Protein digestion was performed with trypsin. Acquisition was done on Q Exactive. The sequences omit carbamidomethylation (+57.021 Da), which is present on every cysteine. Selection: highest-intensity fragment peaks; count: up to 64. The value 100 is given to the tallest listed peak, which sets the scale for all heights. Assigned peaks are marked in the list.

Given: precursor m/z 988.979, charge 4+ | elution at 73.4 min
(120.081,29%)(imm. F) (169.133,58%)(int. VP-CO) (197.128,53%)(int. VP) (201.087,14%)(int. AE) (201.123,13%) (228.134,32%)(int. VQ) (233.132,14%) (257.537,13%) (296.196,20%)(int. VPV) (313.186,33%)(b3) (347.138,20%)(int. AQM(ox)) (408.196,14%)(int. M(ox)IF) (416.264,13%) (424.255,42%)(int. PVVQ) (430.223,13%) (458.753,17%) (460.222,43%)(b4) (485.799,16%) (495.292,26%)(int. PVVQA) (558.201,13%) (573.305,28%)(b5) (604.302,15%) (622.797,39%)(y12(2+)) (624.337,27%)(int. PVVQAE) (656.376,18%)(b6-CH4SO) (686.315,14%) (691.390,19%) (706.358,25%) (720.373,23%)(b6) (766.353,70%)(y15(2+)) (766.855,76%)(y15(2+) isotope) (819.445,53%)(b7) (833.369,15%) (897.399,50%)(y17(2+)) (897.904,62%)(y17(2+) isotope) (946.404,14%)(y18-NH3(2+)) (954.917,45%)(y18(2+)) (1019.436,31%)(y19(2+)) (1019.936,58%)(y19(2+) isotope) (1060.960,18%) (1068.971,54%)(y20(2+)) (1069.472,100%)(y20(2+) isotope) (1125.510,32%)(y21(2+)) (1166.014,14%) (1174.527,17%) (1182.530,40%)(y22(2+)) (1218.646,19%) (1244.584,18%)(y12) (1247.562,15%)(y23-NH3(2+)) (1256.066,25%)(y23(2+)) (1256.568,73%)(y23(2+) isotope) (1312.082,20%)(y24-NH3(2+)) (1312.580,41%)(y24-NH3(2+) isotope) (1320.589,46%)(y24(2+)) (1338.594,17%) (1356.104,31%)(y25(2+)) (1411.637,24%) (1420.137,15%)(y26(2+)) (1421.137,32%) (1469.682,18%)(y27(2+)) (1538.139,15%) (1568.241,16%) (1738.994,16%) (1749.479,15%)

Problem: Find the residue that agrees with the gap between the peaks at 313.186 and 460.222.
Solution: Observed 147.036, residue mass 147.035, matched to methionine (M) with oxidation.

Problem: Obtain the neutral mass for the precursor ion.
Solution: 3951.887 Da, where the mass equals 4 times (m/z − 1.00728).

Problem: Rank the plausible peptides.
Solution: IAQM(ox)IFVPVVQAEFNLVEDFDATDRGEGGFGHSGRQ
ID confidence: 0.99

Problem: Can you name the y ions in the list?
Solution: y12, y15, y17, y18, y19, y20, y21, y22, y23, y24, y25, y26 and y27.

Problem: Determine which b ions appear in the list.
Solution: b3, b4, b5, b6 and b7.

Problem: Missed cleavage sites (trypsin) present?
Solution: The sequence shows 2: after R25 and R35.